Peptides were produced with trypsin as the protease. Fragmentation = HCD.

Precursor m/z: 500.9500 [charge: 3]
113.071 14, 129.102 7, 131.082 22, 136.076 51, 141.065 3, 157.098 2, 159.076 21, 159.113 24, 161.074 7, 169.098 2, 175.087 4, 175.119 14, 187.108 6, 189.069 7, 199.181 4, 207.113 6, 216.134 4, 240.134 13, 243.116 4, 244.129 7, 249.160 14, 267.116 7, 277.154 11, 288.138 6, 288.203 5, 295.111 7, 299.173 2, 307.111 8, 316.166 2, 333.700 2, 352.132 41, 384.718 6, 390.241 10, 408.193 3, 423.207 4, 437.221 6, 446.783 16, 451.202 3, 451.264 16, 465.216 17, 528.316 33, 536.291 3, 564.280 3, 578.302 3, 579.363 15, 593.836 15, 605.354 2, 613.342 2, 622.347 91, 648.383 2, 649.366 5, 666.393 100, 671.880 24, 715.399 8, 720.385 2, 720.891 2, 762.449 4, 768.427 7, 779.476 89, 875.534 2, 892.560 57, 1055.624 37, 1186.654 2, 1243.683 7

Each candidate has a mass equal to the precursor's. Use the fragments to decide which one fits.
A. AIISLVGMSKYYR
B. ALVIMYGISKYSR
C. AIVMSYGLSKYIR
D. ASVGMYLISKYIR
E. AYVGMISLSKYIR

ASVGMYLISKYIR, labeled D.

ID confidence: strong
Ions assigned: 129.102 int VG-CO; 131.082 a2; 136.076 imm. Y; 141.065 b2-H2O; 157.098 int VG; 159.076 b2; 159.113 int SV-CO; 161.074 int GM-CO; 169.098 int SV-H2O; 175.119 y1; 187.108 int SV; 189.069 int GM; 216.134 int SK; 240.134 b3-H2O; 244.129 int SVG; 249.160 int YL-CO; 267.116 int MY-CO; 277.154 int YL; 288.138 int VGM; 288.203 y2; 295.111 int MY; 333.700 y5²⁺; 352.132 int GMY; 390.241 y6²⁺; 408.193 int MYL; 446.783 y7²⁺; 451.202 int VGMY; 451.264 y3; 465.216 int GMYL; 528.316 y8²⁺; 579.363 y4; 593.836 y9²⁺; 613.342 y10-H2O²⁺; 622.347 y10²⁺; 648.383 y5-H2O; 649.366 y5-NH3; 666.393 y5; 671.880 y11²⁺; 715.399 y12²⁺; 762.449 y6-NH3; 779.476 y6; 875.534 y7-NH3; 892.560 y7; 1055.624 y8; 1186.654 y9; 1243.683 y10